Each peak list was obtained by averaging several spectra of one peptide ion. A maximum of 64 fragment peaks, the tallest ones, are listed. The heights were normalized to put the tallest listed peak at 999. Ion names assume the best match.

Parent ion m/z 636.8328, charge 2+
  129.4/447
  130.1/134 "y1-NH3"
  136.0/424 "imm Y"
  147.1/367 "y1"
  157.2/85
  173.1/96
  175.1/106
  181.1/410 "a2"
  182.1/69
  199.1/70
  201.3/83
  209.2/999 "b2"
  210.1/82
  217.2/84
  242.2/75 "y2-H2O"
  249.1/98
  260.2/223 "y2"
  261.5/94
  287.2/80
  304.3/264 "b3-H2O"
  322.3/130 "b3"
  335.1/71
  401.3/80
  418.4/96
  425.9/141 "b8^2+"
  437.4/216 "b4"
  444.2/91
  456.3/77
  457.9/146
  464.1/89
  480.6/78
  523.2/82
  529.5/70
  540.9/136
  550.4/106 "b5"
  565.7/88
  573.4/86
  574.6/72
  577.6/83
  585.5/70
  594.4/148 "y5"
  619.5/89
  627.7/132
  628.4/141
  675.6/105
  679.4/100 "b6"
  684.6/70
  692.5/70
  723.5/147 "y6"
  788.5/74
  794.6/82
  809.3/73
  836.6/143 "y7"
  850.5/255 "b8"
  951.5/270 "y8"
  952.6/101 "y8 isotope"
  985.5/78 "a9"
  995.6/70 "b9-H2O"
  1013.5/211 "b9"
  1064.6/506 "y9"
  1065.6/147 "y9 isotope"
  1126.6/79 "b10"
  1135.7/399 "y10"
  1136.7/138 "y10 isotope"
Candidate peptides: {"HAIDIENGYLK": 0.99}
PTMs: none
Elemental formula: C57H89N15O18
Monoisotopic mass: 1271.6510 Da
Residues whose order the peaks leave open: N7-G8

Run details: Origin (species): Zea mays. MS/MS fragmentation: HCD. Fragment masses are of low resolution, good to about 0.5 m/z.